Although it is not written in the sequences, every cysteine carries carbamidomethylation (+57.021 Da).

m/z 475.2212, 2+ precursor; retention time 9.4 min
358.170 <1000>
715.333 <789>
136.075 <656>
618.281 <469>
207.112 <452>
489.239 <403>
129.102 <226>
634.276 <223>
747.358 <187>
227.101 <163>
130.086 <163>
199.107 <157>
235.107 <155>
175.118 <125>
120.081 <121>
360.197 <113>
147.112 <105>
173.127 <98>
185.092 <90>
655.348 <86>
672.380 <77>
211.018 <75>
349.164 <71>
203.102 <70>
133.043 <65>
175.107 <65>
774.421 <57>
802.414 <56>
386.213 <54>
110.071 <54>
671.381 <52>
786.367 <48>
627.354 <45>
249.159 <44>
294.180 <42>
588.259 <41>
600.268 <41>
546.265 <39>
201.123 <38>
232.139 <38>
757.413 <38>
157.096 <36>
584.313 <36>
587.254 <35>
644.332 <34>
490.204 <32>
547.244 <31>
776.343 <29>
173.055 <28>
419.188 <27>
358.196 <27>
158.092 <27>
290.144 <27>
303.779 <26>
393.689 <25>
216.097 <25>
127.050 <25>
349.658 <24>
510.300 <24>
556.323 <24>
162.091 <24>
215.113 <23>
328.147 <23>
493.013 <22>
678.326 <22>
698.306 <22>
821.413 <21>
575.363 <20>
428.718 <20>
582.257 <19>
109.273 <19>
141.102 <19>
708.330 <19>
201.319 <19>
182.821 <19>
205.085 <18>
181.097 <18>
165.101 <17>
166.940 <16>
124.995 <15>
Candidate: YAPEEQGR
Probability correct: 99%
Modifications: none
Formula: C40H60N12O15
Theoretical neutral mass: 948.4301 Da
Precursor error: -2.4 ppm
Bonds covered: 7 of 7
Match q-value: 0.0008
Measured neutral mass: 948.428 Da
Order not fixed by the main ion series: none
Assignments: 175.12: y1 | 232.14: y2 | 360.20: y3 | 489.24: y4 | 618.28: y5 | 715.33: y6 | 358.17: y6(2+) | 786.37: y7 | 393.69: y7(2+) | 235.11: b2 | 158.09: y1-NH3 | 215.11: y2-NH3 | 600.27: y5-H2O | 698.31: y6-NH3 | 349.16: y6-H2O(2+) | 349.66: y6-NH3(2+) | 207.11: a2 | 199.11: int(PE-CO) | 227.10: int(PE) | 136.08: imm Y

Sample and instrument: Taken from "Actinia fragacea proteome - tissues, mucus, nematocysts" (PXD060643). Sample source (organism): Actinia fragacea. enzyme=trypsin. Mass spectrometer: Q Exactive HF. Fragmentation method: HCD.